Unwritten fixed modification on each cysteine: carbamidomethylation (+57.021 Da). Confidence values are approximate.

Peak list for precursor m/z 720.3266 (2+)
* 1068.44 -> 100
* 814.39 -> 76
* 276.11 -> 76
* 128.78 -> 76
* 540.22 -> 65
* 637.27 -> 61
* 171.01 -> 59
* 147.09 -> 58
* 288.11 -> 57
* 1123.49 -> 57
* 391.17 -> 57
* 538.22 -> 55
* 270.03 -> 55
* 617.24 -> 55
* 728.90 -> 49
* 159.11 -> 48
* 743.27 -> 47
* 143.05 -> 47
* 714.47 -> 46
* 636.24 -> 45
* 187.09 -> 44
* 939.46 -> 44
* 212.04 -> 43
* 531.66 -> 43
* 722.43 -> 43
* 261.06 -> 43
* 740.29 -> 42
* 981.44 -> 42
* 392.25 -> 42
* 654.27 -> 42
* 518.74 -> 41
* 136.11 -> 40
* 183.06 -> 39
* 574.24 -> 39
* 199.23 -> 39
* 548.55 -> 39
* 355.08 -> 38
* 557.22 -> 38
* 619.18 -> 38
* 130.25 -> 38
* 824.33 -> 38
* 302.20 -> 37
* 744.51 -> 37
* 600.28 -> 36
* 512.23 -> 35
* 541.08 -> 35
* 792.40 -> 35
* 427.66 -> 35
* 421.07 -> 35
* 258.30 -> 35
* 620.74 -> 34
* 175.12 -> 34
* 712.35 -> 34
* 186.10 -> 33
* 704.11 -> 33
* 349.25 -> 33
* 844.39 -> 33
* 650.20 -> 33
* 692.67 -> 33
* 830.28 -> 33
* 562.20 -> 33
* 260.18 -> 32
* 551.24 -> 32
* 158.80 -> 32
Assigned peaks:
y1	147.09
y2	276.11
y3	391.17
y4	538.22
y5	637.27
y9	1123.49
b6	617.24
b2-H2O	212.04
W immonium	159.11
Ranking: {"DNSGKDWVFDEK": 0.99}
Modifications: none
Chemical formula: C63H90N16O23
Monoisotopic mass: 1438.6365 Da
Error: +1.5 ppm
Share of listed intensity explained: 18%
Cleavages seen: 7 of 11
From protein: DNA-directed RNA polymerase subunit beta (rpoB, Q110H1)
Organism: Trichodesmium erythraeum

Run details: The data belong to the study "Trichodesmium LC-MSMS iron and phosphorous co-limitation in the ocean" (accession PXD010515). Sample species: Trichodesmium erythraeum IMS101. The proteins underwent trypsin digestion. These spectra were measured on Orbitrap Fusion. Expect fragment mass errors of up to 0.5 m/z.